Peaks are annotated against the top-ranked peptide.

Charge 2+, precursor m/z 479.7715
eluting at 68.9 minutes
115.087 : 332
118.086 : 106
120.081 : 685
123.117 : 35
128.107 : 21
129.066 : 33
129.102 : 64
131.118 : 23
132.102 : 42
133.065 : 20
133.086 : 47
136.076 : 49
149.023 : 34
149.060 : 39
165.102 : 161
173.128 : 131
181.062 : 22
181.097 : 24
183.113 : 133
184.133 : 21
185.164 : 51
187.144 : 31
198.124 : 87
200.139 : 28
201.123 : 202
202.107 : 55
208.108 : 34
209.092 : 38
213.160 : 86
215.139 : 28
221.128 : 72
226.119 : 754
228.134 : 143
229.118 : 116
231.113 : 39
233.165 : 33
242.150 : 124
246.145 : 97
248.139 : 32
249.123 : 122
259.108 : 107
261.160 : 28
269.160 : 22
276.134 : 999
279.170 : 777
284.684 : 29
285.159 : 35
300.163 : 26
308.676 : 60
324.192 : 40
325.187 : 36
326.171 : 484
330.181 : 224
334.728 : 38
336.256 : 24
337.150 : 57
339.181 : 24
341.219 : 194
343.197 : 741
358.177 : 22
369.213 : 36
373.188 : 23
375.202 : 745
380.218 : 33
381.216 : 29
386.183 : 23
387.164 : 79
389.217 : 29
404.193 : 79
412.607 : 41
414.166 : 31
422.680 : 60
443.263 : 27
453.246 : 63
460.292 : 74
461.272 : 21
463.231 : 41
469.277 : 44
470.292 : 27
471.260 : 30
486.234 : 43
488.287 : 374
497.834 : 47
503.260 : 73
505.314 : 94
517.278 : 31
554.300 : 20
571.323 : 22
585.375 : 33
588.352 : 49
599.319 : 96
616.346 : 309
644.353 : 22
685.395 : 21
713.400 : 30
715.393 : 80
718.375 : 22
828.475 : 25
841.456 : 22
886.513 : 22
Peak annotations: 118.086 is y_1, 120.081 is Imm-F, 185.164 is internal VL-CO, 198.124 is internal QP-CO, 213.160 is internal VL, 226.119 is internal QP, 228.134 is y_2-H2O, 229.118 is y_2-NH3, 242.150 is internal LQ, 246.145 is y_2, 248.139 is a_2, 259.108 is b_2-NH3, 276.134 is b_2, 325.187 is y_3-H2O, 326.171 is y_3-NH3, 341.219 is internal QVL, 343.197 is y_3, 358.177 is b_3-NH3, 375.202 is b_3, 453.246 is y_4-H2O, 460.292 is a_4, 469.277 is internal QVLQ, 471.260 is y_4, 488.287 is b_4, 588.352 is a_5, 599.319 is b_5-NH3, 616.346 is b_5, 713.400 is b_6, 841.456 is b_7
Call: FQVLQPQV
Conf.: high, 99%
Modifications: none
Explained intensity: 60%
Cleavages seen: 6 of 7
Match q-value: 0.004
Species: Homo sapiens

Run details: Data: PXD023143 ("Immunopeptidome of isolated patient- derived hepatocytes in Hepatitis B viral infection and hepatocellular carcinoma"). The sample analysed here came from Homo sapiens. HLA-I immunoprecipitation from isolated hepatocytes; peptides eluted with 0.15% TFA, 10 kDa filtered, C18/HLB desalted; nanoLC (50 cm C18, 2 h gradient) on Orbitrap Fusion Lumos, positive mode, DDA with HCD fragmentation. Experimental condition: extract: HLA-I bound peptides (immunoprecipitation). No protease step here; the peptides were measured undigested. Instrument: Orbitrap Fusion Lumos (fragmentation by HCD).